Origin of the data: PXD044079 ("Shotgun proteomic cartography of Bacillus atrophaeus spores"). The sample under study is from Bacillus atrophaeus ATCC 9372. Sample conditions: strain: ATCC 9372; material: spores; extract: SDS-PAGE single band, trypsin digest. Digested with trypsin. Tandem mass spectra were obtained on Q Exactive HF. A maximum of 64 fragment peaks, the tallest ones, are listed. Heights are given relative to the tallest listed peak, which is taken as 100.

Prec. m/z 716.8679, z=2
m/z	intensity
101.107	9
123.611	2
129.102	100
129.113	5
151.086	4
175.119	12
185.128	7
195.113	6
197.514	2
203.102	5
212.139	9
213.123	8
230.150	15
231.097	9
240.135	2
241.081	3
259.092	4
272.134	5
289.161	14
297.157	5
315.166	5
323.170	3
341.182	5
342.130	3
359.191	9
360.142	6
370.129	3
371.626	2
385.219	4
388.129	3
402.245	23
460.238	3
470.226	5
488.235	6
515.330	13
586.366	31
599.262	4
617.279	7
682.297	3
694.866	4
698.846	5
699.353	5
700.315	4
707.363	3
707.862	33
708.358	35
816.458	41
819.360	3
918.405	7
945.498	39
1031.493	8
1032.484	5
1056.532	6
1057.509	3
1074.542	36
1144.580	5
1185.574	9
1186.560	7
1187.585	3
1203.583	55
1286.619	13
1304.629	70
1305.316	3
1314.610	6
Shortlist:
1. KTEEETEAIINR - 0.99
Mods: none | Calculated monoisotopic mass: 1431.7205 Da | Intensity explained: 77% | Bonds covered: 10 of 11 | Species: Bacillus atrophaeus
What each peak is:
101.107	9	a1
123.611	2	?
129.102	100	?
129.113	5	Imm-R
151.086	4	?
175.119	12	y1
185.128	7	internal AI
195.113	6	?
197.514	2	?
203.102	5	internal TE-CO
212.139	9	b2-H2O
213.123	8	b2-NH3
230.150	15	b2
231.097	9	internal TE
240.135	2	?
241.081	3	internal EE-H2O
259.092	4	internal EE
272.134	5	y2-NH3
289.161	14	y2
297.157	5	?
315.166	5	?
323.170	3	?
341.182	5	b3-H2O
342.130	3	internal TEE-H2O
359.191	9	b3
360.142	6	internal TEE
370.129	3	?
371.626	2	?
385.219	4	y3-NH3
388.129	3	?
402.245	23	y3
460.238	3	a4
470.226	5	b4-H2O
488.235	6	b4
515.330	13	y4
586.366	31	y5
599.262	4	b5-H2O
617.279	7	b5
682.297	3	?
694.866	4	?
698.846	5	?
699.353	5	?
700.315	4	b6-H2O
707.363	3	?
707.862	33	parent-H2O²⁺
708.358	35	parent-NH3²⁺
816.458	41	y7
819.360	3	?
918.405	7	b8
945.498	39	y8
1031.493	8	b9
1032.484	5	?
1056.532	6	y9-H2O
1057.509	3	y9-NH3
1074.542	36	y9
1144.580	5	b10
1185.574	9	y10-H2O
1186.560	7	y10-NH3
1187.585	3	?
1203.583	55	y10
1286.619	13	y11-H2O
1304.629	70	y11
1305.316	3	?
1314.610	6	?